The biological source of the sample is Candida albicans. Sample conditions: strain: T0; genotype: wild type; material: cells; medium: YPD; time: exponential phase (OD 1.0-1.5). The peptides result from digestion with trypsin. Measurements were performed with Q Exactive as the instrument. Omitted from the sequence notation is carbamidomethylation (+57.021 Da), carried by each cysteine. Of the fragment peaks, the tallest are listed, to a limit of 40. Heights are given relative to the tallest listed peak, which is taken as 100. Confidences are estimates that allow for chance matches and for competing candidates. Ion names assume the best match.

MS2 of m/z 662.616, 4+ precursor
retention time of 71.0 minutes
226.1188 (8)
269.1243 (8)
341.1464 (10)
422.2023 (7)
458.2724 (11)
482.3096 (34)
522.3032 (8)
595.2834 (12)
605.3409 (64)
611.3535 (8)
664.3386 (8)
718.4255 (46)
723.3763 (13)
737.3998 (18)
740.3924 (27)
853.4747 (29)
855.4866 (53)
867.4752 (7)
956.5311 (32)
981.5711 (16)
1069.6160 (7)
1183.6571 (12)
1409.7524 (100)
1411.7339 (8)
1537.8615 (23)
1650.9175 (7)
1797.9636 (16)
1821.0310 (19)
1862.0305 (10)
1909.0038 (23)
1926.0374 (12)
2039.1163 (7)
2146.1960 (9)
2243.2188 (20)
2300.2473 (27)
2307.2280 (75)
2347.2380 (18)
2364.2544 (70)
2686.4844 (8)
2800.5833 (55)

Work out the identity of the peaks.
458.2724 = y4, 605.3409 = y5 +F, 718.4255 = y6 +I, 855.4866 = y7 +H, 956.5311 = y8 +T, 1069.6160 = y9 +L, 1183.6571 = y10 +N, 1409.7524 = y12 +PE, 1537.8615 = y13 +K, 1650.9175 = y14 +I, 1797.9636 = y15 +M[+15.9949], 1926.0374 = y16 +Q, 2039.1163 = y17 +L, 737.3998 = y19(3+) +GN, 2307.2280 = y20 +P, 2364.2544 = y21 +G, 1862.0305 = y16-CH4SO, 1909.0038 = y16-NH3, 2243.2188 = y20-CH4SO, 2300.2473 = y21-CH4SO, 2347.2380 = y21-NH3, 269.1243 = int PGN, 341.1464 = int PEN

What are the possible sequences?
GLIGPGNLQM[+15.9949]IKPENLTHIFVSPR (0.98)

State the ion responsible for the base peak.
That's y12 at m/z 1409.7524, in other words the last 12 residues (PENLTHIFVSPR), charge 1+.

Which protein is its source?
Sedoheptulose-bisphosphatase (CAALFM_C207420WA, A0A1D8PHW0), residues 47 to 70.

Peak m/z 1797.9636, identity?
For m/z 1797.9636, the assignment is y15: the last 15 residues (MIKPENLTHIFVSPR), charge 1+.

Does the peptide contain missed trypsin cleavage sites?
No.